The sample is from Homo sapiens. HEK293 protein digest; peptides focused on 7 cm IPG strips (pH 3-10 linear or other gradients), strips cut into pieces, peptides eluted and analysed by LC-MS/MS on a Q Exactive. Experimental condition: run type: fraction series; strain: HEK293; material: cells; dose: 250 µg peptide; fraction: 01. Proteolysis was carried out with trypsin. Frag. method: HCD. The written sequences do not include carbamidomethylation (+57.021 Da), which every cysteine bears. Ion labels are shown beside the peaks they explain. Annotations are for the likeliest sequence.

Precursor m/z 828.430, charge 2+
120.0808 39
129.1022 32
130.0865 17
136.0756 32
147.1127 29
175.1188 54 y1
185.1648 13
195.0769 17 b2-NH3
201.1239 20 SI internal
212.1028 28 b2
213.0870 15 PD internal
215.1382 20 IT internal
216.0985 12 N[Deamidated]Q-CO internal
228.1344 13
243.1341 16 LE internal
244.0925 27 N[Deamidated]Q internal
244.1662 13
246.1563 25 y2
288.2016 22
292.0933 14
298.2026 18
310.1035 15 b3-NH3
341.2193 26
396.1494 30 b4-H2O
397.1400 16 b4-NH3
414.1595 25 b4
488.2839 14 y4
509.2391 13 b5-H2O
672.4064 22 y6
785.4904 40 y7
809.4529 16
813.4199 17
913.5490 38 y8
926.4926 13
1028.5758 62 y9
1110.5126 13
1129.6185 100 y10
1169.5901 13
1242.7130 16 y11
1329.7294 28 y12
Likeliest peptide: NPDSITN[Deamidated]QIALLEAR, very high, 98%
Chemical formula: C70H118N20O26 | Matched intensity: 66% | Order taken from the database: N1-P2, A10-L11, L12-E13